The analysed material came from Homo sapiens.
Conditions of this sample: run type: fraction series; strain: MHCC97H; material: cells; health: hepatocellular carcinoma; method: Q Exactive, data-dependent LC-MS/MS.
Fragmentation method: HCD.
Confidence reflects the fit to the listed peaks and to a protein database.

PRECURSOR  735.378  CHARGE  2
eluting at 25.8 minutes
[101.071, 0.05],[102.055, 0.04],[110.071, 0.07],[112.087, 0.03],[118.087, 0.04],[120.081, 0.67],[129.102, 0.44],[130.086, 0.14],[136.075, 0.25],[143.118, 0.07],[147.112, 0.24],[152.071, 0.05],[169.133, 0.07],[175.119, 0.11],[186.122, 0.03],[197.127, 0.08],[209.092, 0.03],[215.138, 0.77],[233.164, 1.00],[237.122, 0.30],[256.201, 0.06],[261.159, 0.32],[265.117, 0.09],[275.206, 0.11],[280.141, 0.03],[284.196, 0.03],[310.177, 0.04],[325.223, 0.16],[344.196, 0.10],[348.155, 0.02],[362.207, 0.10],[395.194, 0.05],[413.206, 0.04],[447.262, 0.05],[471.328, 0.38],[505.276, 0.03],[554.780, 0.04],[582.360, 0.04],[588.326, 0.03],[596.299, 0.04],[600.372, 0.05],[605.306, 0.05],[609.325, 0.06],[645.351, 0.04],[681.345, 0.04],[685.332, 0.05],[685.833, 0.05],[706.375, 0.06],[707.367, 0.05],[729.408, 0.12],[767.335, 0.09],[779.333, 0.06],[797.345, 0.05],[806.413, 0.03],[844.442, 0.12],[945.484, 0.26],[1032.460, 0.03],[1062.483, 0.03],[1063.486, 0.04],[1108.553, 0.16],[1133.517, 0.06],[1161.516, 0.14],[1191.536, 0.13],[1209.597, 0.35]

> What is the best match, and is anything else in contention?
FITYTDEEPVKK
Chance of being right: 0.99

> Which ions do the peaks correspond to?
| m/z | ion |
|---|---|
| 233.16 | a(2) |
| 215.14 | IT internal |
| 120.08 | imm. F |
| 129.10 | y(1)-H2O |
| 471.33 | y(4) |
| 1209.60 | y(10) |
| 261.16 | b(2) |
| 237.12 | TY-CO internal |
| 945.48 | y(8) |
| 136.08 | imm. Y |
| 147.11 | y(1) |
| 1108.55 | y(9) |
| 325.22 | PVK internal |
| 130.09 | y(1)-NH3 |
| 844.44 | y(7) |
| 729.41 | y(6) |
| 275.21 | y(2) |
| 344.20 | b(3)-H2O |
| 362.21 | b(3) |
| 265.12 | TY internal |
| 197.13 | PV internal |
| 169.13 | PV-CO internal |
| 605.31 | y(10)++ |
| 600.37 | y(5) |
| 102.06 | imm. E |
| 554.78 | y(9)++ |
| 582.36 | y(5)-H2O |
| 596.30 | y(10)-H2O++ |